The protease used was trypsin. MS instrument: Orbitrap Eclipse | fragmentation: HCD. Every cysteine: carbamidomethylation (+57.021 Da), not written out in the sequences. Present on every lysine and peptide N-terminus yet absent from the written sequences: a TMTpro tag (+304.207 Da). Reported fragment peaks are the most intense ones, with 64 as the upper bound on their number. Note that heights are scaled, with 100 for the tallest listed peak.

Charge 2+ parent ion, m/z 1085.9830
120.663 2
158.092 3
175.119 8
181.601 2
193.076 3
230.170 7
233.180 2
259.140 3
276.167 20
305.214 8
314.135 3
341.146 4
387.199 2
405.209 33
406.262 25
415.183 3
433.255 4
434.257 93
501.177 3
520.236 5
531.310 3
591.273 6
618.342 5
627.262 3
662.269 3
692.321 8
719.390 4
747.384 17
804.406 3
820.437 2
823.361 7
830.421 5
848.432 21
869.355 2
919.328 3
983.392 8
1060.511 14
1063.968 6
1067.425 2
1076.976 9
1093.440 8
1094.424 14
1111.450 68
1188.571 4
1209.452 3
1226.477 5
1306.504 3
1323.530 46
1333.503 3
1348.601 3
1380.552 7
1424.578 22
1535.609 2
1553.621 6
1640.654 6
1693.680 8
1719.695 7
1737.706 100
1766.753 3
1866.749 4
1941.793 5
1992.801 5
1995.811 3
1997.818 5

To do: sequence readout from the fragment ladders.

Given a precursor m/z of 1085.9830 and a charge of 2+, the neutral mass equals 2169.951 Da.

From the C-terminus, the y series, with water plus one proton (19.018) as its origin:
y1 175.119: +156.101 = R
y2 276.167: +101.048 = T
y3 405.209: +129.042 = E
y4 520.236: +115.027 = D
y5 591.273: +71.037 = A
y6 692.321: +101.048 = T
y7 823.361: +131.040 = M
y8 983.392: +160.031 = C(+57.02)
y9 1111.450: +128.058 = Q
y10 1226.477: +115.027 = D
y11 1323.530: +97.053 = P
y12 1424.578: +101.048 = T
y13 1553.621: +129.043 = E
y14 1640.654: +87.033 = S
y15 1737.706: +97.052 = P
Delta (MH+ - last y): 433.25 = E with the terminal +304.21

Beginning at a proton (1.007), read the b ions from the N-terminus:
b1 434.257: +433.250 = E with the terminal +304.21
b2 531.310: +97.053 = P
b3 618.342: +87.032 = S
b4 747.384: +129.042 = E
b5 848.432: +101.048 = T
b7 1060.511: +212.079 = a mass that would fit D + P
b8 1188.571: +128.060 = Q
b9 1348.601: +160.030 = C(+57.02)
b? 1766.753: +418.152 = unidentified residues
Gap from the last b ion to MH+ - H2O: 386.20 = unidentified residues

It matches EPSETPDQCMTADETR, which is 2169.948 Da by calculation.

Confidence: firm
Marked peaks:
y1-NH3: 158.09
y1: 175.12
y2-NH3: 259.14
y2: 276.17
tag ion: 305.21
internal PSE: 314.14
internal PDQ: 341.15
y3-H2O: 387.20
y3: 405.21
a1: 406.26
internal PSET: 415.18
b1: 434.26
internal PDQC: 501.18
y4: 520.24
b2: 531.31
y5: 591.27
b3: 618.34
internal PSETPD: 627.26
y11²⁺: 662.27
y6: 692.32
a4: 719.39
b4: 747.38
a5: 820.44
y7: 823.36
b5-H2O: 830.42
b5: 848.43
y15²⁺: 869.36
y8: 983.39
b7: 1060.51
precursor-H2O²⁺: 1076.98
y9-H2O: 1093.44
y9-NH3: 1094.42
y9: 1111.45
b8: 1188.57
y10-NH3: 1209.45
y10: 1226.48
y11-NH3: 1306.50
y11: 1323.53
b9: 1348.60
y12: 1424.58
y13-H2O: 1535.61
y13: 1553.62
y14: 1640.65
y15-H2O: 1719.70
y15: 1737.71
b13: 1766.75